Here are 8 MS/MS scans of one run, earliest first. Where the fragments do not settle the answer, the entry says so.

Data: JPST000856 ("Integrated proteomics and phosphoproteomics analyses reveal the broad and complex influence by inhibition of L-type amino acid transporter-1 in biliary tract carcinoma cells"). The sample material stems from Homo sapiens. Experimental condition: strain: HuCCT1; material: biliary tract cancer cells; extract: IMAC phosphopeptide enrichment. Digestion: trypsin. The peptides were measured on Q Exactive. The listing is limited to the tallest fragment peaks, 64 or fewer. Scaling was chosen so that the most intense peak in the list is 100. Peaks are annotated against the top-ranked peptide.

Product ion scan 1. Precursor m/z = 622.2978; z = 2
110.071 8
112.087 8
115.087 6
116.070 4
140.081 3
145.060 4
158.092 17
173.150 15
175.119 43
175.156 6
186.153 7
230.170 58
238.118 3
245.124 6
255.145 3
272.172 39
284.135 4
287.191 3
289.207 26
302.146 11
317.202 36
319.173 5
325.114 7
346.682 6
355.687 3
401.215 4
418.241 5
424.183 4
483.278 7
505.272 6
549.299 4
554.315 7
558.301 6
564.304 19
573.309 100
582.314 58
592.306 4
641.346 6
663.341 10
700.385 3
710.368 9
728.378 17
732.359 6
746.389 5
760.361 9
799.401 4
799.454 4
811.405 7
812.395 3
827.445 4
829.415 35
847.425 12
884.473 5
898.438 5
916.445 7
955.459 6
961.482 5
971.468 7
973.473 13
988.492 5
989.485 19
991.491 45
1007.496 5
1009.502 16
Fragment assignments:
ion	m/z
parent-H3PO4^2	573.309
intact tag	230.170
y1	175.119
b1	317.202
y9-H3PO4	829.415
a1	289.207
b6-H3PO4	728.378
y1-NH3	158.092
y3-NH3	302.146
y7	663.341
immonium R-NH3	112.087
b4-H3PO4	554.315
b3-H3PO4	483.278
b5-H3PO4	641.346
y8-H3PO4	732.359
y5	505.272
y2-NH3	245.124
b8-H3PO4	884.473
y3	319.173
y4	418.241
y4-NH3	401.215
y6	592.306
b7-H3PO4	827.445
int(GS)	145.060
Top candidate: [TMT6plex]-SPS[Phospho]ASSVGSR - highly likely, 95%; or [TMT6plex]-S[Phospho]PSASSVGSR - less likely, 5%
The doubt is over which residue is modified.

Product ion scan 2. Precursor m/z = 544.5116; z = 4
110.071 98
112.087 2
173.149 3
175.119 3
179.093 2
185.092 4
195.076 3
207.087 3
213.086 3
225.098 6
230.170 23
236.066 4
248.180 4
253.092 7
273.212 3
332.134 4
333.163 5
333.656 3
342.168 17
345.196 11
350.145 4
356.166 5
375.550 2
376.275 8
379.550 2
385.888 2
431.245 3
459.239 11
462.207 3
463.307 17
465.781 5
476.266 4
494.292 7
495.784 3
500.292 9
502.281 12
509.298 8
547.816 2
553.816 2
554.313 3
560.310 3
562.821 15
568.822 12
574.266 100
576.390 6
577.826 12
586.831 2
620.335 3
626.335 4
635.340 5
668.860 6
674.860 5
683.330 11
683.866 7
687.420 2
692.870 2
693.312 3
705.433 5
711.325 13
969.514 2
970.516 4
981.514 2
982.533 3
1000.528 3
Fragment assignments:
ion	m/z
b3	574.266
immonium H	110.071
intact tag	230.170
y2	463.307
b4	711.325
y8-H3PO4^2	577.826
b2	459.239
a4	683.330
b1	345.196
y1	376.275
y7-H3PO4^2	509.298
int(DH)	253.092
y10-H3PO4^2	683.866
int(HS)	225.098
y3	576.390
y4	705.433
y9-H3PO4^2	635.340
b4^2	356.166
y6-H3PO4^2	465.781
int(DHP)	350.145
int(PD-CO)	185.092
int(HS-H2O)	207.087
b6^2	462.207
a2	431.245
int(PD)	213.086
b4-H2O	693.312
immonium R-NH3	112.087
y4-H2O	687.420
Top candidate: [TMT6plex]-DNDHPDHSS[Phospho]RELSK[TMT6plex] - more likely than not, 75%; or [TMT6plex]-DNDHPDHS[Phospho]SRELSK[TMT6plex] - less likely, 25%
The doubt is over which residue is modified.

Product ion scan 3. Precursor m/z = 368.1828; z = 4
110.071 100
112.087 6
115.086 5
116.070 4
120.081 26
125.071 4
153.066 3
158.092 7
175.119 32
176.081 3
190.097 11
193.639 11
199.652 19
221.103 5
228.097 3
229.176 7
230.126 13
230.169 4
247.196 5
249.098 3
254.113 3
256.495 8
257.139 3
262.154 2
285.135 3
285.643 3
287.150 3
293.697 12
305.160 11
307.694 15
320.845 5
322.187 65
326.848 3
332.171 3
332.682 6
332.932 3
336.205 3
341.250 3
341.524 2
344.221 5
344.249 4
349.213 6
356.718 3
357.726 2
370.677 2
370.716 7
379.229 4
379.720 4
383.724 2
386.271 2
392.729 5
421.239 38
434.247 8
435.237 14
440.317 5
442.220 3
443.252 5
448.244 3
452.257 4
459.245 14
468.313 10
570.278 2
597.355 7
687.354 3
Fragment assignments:
ion	m/z
immonium H	110.071
y2	322.187
y1	175.119
immonium F	120.081
b3^2	307.694
y3	459.245
y3^2	230.126
y2-NH3	305.160
b1^2	193.639
b2-NH3	468.313
y1-NH3	158.092
b3-NH3	597.355
b4-H3PO4^2	349.213
immonium R-NH3	112.087
b5-H3PO4^2	392.729
intact tag	230.169
int(HF-CO)	257.139
int(HF)	285.135
y4-H2O^2	285.643
y3-NH3	442.220
b1	386.271
y4-H2O	570.278
Top candidate: [TMT6plex]-RVET[Phospho]SEHFR - highly likely, 85%; or [TMT6plex]-RVETS[Phospho]EHFR - less likely, 15%
The doubt is over which residue is modified.

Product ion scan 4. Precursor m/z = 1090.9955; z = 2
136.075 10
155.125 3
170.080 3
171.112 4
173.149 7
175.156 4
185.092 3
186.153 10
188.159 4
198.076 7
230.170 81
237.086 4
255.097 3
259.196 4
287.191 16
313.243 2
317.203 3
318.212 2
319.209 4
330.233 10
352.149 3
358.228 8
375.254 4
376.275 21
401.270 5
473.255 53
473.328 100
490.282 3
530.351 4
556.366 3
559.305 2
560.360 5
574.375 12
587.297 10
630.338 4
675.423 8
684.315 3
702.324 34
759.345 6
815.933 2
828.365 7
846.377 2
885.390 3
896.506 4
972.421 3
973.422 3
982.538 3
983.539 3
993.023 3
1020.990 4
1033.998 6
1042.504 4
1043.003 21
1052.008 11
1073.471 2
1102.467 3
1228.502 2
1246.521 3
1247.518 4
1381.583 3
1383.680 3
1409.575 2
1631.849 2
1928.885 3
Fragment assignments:
ion	m/z
y2	473.328
intact tag	230.170
b3	473.255
b5	702.324
y1	376.275
b1	287.191
y3	574.375
immonium Y	136.075
b4	587.297
a2	330.233
b2	358.228
y4	675.423
b7-H2O	828.365
b6	759.345
a1	259.196
b8-H2O	885.390
b9-H3PO4 13C	973.422
b5-H2O	684.315
b9-H3PO4	972.421
y7	982.538
y3-H2O	556.366
b7	846.377
a4	559.305
Top candidate: [TMT6plex]-GADNDGSGS[Phospho]ESGYTTPK[TMT6plex] - highly likely, 85%; or [TMT6plex]-GADNDGS[Phospho]GSESGYTTPK[TMT6plex] - less likely, 10%
The doubt is over which residue is modified.

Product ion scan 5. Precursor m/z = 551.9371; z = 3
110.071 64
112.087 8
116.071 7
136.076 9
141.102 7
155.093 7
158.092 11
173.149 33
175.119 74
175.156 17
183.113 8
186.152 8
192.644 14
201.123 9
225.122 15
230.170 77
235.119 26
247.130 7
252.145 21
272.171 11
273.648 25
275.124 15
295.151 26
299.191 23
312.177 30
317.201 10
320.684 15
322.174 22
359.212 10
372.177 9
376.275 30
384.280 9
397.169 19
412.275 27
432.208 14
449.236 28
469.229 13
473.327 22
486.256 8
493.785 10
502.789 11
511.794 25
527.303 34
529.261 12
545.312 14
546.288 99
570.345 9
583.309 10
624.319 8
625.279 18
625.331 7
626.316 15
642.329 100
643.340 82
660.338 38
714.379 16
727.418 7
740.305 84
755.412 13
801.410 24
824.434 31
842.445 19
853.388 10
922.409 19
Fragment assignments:
ion	m/z
b4-H3PO4	642.329
y4	546.288
b4	740.305
y5	643.340
intact tag	230.170
y1	175.119
immonium H	110.071
b3-H3PO4	527.303
y2	312.177
y3	449.236
b2-H3PO4	412.275
int(PH)	235.119
y2-NH3	295.151
y4^2	273.648
y7	801.410
y5^2	322.174
b6-H2O	922.409
b1	397.169
b6-H3PO4	842.445
b3	625.279
y6	714.379
int(HH)	275.124
y3^2	225.122
y5-NH3	626.316
y3-NH3	432.208
b5-H3PO4	755.412
int(PPHH)	469.229
y4-NH3	529.261
y1-NH3	158.092
b5	853.388
int(LS)	201.123
int(PHH)	372.177
immonium R-NH3	112.087
int(LS-H2O)	183.113
int(HH-CO)	247.130
Top candidate: [TMT6plex]-S[Phospho]LDDLSAPPHHR - almost certain, 99%

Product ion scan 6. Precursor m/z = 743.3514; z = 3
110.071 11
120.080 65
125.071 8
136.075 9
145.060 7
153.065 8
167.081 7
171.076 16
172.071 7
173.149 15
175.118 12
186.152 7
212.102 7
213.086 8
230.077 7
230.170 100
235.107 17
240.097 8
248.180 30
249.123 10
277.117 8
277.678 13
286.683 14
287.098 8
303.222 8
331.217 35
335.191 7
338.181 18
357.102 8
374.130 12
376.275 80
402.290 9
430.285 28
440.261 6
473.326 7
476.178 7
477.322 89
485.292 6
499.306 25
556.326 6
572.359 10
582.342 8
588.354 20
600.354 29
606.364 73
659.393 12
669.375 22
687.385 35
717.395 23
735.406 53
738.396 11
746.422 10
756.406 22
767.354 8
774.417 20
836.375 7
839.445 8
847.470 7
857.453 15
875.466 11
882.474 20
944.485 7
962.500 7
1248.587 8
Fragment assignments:
ion	m/z
intact tag	230.170
y2	477.322
y1	376.275
y3	606.364
immonium F	120.080
y4	735.406
b1	331.217
b5-H3PO4	687.385
b4-H3PO4	600.354
b2	430.285
b3-H3PO4	499.306
y4-H2O	717.395
y3-H2O	588.354
b6-H3PO4	774.417
y5	882.474
int(SGND)	374.130
b7-H3PO4	875.466
int(FE-CO)	249.123
a2	402.290
int(FE)	277.117
b11-H3PO4	1248.587
int(GND)	287.098
a1	303.222
b5-H2O	767.354
b8-H3PO4	962.500
int(ND)	230.077
int(SG)	145.060
int(GN)	172.071
Top candidate: [TMT6plex]-TVS[Phospho]TSSTSGNDFEETK[TMT6plex] - more likely than not, 80%; or [TMT6plex]-TVST[Phospho]SSTSGNDFEETK[TMT6plex] - less likely, 10%; or [TMT6plex]-TVSTS[Phospho]STSGNDFEETK[TMT6plex] - less likely, 5%
The doubt is over which residue is modified.

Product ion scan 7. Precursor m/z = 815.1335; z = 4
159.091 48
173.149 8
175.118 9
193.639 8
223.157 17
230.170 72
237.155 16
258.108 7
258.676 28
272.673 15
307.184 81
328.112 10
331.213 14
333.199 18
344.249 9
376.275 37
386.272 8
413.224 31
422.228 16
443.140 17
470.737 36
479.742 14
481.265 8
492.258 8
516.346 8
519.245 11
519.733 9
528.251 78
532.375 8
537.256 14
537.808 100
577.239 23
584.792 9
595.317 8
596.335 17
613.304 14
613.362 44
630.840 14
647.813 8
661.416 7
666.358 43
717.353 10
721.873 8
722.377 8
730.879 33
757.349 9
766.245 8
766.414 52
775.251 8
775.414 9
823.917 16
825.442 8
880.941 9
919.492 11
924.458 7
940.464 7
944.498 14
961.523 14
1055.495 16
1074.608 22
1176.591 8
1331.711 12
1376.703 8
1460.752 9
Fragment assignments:
ion	m/z
y7^2	537.808
b4-H3PO4^2	307.184
b8-H3PO4^2	528.251
intact tag	230.170
immonium W	159.091
b4-H3PO4	613.362
y10^2	666.358
y1	376.275
b7-H3PO4^2	470.737
y11^2	730.879
b6-H3PO4^2	413.224
b8^2	577.239
y7	1074.608
int(PDDD)	443.140
y12^2	823.917
b8-H3PO4	1055.495
b2^2	237.155
b3^2	272.673
b10-H3PO4^2	613.304
y6-NH3	944.498
y9^2	630.840
y3^2	331.213
y6	961.523
y10	1331.711
int(PDD)	328.112
b9-H3PO4^2	584.792
b13-H3PO4^2	757.349
y13^2	880.941
y11	1460.752
y2	532.375
a3	516.346
y11-H2O^2 13C	722.377
b1	386.272
y6^2	481.265
b6-H3PO4	825.442
b1^2	193.639
y11-H2O^2	721.873
y8^2	595.317
b7-H3PO4	940.464
y3	661.416
y14^2	924.458
int(AAD)	258.108
Top candidate: [TMT6plex]-RSAS[Phospho]PDDDLGSSNWEAADLGNEERK[TMT6plex] - almost certain, 99%

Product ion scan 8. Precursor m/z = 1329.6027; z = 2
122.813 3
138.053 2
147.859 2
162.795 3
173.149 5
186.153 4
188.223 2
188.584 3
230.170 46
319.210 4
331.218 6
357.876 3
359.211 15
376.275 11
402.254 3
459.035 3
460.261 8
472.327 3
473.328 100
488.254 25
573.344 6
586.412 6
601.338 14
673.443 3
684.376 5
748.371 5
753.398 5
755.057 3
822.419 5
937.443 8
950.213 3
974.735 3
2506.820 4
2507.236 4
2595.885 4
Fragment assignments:
ion	m/z
y2	473.328
intact tag	230.170
b2	488.254
b1	359.211
b3	601.338
y1	376.275
a2	460.261
a1	331.218
a3	573.344
y3	586.412
b4	748.371
b4-CH4SO	684.376
y4	673.443
Top candidate: [TMT6plex]-EELM[Oxidation]SS[Phospho]DLEETAGS[Phospho]TSIPK[TMT6plex] - less likely, 20%; or [TMT6plex]-EELM[Oxidation]S[Phospho]SDLEETAGS[Phospho]TSIPK[TMT6plex] - less likely, 15%; or [TMT6plex]-EELM[Oxidation]SS[Phospho]DLEETAGST[Phospho]SIPK[TMT6plex] - less likely, 10%; or [TMT6plex]-EELM[Oxidation]S[Phospho]SDLEETAGST[Phospho]SIPK[TMT6plex] - less likely, 10%; or anything else - about even, 45%
The doubt is over which residue is modified.